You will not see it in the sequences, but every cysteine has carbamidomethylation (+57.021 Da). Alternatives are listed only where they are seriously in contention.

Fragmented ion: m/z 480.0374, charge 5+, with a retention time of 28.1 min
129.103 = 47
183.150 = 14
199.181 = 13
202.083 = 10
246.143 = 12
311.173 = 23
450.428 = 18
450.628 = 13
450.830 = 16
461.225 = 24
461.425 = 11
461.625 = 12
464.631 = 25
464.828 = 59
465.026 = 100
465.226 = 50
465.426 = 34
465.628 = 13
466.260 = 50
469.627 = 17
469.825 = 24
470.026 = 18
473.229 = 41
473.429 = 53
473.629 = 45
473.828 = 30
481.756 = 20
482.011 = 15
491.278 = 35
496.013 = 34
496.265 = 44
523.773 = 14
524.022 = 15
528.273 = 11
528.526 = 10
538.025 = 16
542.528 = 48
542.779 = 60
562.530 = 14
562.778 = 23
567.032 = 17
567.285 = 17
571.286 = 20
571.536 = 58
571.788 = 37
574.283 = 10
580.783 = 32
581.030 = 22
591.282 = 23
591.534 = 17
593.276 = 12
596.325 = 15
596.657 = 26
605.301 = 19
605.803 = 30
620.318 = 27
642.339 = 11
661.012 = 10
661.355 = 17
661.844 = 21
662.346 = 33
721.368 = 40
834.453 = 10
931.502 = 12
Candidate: NDGEGHARPQSGMKPLTEGMRK
Confidence in the match: good, 90%
Modifications: none; Molecular formula: C97H162N34O33S2; Theoretical neutral mass: 2395.1485 Da; Bonds covered: 7 of 21; Protein: Diphthine methyltransferase (DPH7, Q9BTV6)
Peaks accounted for:
129.103 = 47 = y1-H2O
183.150 = 14 = ?
199.181 = 13 = ?
202.083 = 10 = a2
246.143 = 12 = y4^2
311.173 = 23 = y8^3
450.428 = 18 = ?
450.628 = 13 = ?
450.830 = 16 = ?
461.225 = 24 = ?
461.425 = 11 = ?
461.625 = 12 = ?
464.631 = 25 = ?
464.828 = 59 = ?
465.026 = 100 = ?
465.226 = 50 = ?
465.426 = 34 = ?
465.628 = 13 = ?
466.260 = 50 = y8^2
469.627 = 17 = ?
469.825 = 24 = ?
470.026 = 18 = ?
473.229 = 41 = ?
473.429 = 53 = ?
473.629 = 45 = ?
473.828 = 30 = ?
481.756 = 20 = ?
482.011 = 15 = ?
491.278 = 35 = y4
496.013 = 34 = ?
496.265 = 44 = ?
523.773 = 14 = ?
524.022 = 15 = ?
528.273 = 11 = ?
528.526 = 10 = ?
538.025 = 16 = ?
542.528 = 48 = ?
542.779 = 60 = ?
562.530 = 14 = ?
562.778 = 23 = ?
567.032 = 17 = ?
567.285 = 17 = ?
571.286 = 20 = ?
571.536 = 58 = ?
571.788 = 37 = ?
574.283 = 10 = ?
580.783 = 32 = ?
581.030 = 22 = ?
591.282 = 23 = ?
591.534 = 17 = ?
593.276 = 12 = ?
596.325 = 15 = y16^3
596.657 = 26 = y16^3 13C
605.301 = 19 = ?
605.803 = 30 = ?
620.318 = 27 = y5
642.339 = 11 = ?
661.012 = 10 = y18^3
661.355 = 17 = ?
661.844 = 21 = ?
662.346 = 33 = ?
721.368 = 40 = y6
834.453 = 10 = y7
931.502 = 12 = y8

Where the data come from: This one is from Homo sapiens. Note that fragmentation was by HCD.